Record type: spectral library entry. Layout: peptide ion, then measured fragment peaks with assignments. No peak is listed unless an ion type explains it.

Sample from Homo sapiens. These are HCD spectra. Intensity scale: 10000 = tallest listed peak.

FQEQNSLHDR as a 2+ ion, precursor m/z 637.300
peak 120.081 10000 = immonium F
peak 175.120 2822 = y1
peak 248.140 348 = a2
peak 259.108 2048 = b2-NH3
peak 276.135 4292 = b2
peak 290.146 1508 = y2
peak 405.178 923 = b3
peak 427.206 2416 = y3
peak 490.733 766 = y8-H2O^2+
peak 499.737 757 = y8^2+
peak 540.291 908 = y4
peak 554.762 1431 = y9-H2O^2+
peak 555.253 1844 = y9-NH3^2+
peak 563.767 363 = y9^2+
peak 627.321 1580 = y5
peak 741.365 2344 = y6
peak 869.426 2032 = y7
peak 980.465 1821 = y8-H2O
peak 998.467 7461 = y8
Match confidence: very high, 99%

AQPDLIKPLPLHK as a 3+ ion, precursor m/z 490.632
peak 110.071 2469 = immonium H
peak 129.102 1576 = y1-H2O
peak 147.113 1102 = y1
peak 183.076 3804 = b2-NH3
peak 200.102 4001 = b2
peak 213.086 2319 = int. PD
peak 266.161 838 = y2-H2O
peak 284.170 1454 = y2
peak 326.170 5269 = int. PDL
peak 424.267 1156 = y11^3+
peak 439.255 1910 = int. PDLI
peak 494.307 2478 = y4
peak 529.858 809 = y9^2+
peak 587.369 898 = y10^2+
peak 626.888 1105 = y11-H2O^2+
peak 635.896 10000 = y11^2+
peak 691.413 867 = y12-NH3^2+
peak 704.444 4736 = y6
peak 832.546 2086 = y7
Match confidence: very high, 99%

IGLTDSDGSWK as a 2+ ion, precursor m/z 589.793
peak 129.104 614 = y1-H2O
peak 143.119 1459 = a2
peak 147.114 652 = y1
peak 159.093 604 = immonium W
peak 171.114 3786 = b2
peak 187.145 656 = int. LT-CO
peak 215.140 1248 = int. LT
peak 272.162 852 = int. GLT
peak 420.226 829 = y3
peak 477.248 4329 = y4
peak 524.244 1829 = y10-H2O^2+
peak 592.272 2804 = y5
peak 679.311 5714 = y6
peak 794.332 6069 = y7
peak 877.374 739 = y8-H2O
peak 895.385 10000 = y8
peak 1008.467 1680 = y9
peak 1047.478 817 = y10-H2O
peak 1065.493 8063 = y10
Match confidence: very high, 99%

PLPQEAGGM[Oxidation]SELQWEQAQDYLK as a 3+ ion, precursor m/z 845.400
peak 130.086 1218 = y1-NH3
peak 147.113 2010 = y1
peak 159.091 5840 = immonium W
peak 183.149 1787 = a2
peak 226.118 2017 = int. PQ
peak 242.150 1736 = int. LQ
peak 260.197 1847 = y2
peak 316.128 1659 = int. WE
peak 355.159 2627 = int. PQE
peak 423.260 1680 = y3
peak 436.254 1666 = b4
peak 444.186 1187 = int. QWE
peak 538.285 4175 = y4
peak 565.297 2700 = b5
peak 636.333 4827 = b6
peak 645.807 1619 = y10-H2O^2+
peak 649.322 1234 = y5-NH3
peak 666.350 2668 = y5
peak 737.383 5464 = y6
peak 750.373 1407 = b8
peak 848.417 3008 = y7-NH3
peak 865.440 5083 = y7
peak 897.412 2112 = b9
peak 976.471 1908 = y8-H2O
peak 977.462 1306 = y8-NH3
peak 994.482 9858 = y8
peak 1095.473 1313 = b11-H2O
peak 1113.487 5522 = b11
peak 1180.558 10000 = y9
peak 1226.570 1925 = b12
peak 1291.605 2411 = y10-NH3
peak 1308.617 2693 = y10
peak 1354.626 2944 = b13
Match confidence: very high, 99%

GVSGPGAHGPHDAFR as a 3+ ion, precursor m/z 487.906
peak 110.072 947 = immonium H
peak 129.103 10000 = a2
peak 157.098 2975 = b2
peak 175.120 1066 = y1
peak 244.130 494 = b3
peak 283.142 687 = b4-H2O
peak 393.228 2464 = y3
peak 400.199 538 = y7^2+
peak 406.867 1713 = y12^3+
peak 420.201 677 = int. PGAHG
peak 435.877 681 = y13^3+
peak 468.729 2816 = y8^2+
peak 504.249 781 = y9^2+
peak 508.251 965 = y4
peak 532.760 1658 = y10^2+
peak 581.286 5961 = y11^2+
peak 609.797 3259 = y12^2+
peak 644.308 1533 = b14^2+
peak 653.313 8964 = y13^2+
peak 742.368 2188 = y6
peak 799.390 4753 = y7
peak 936.451 1640 = y8
peak 1064.507 575 = y10
Match confidence: very high, 99%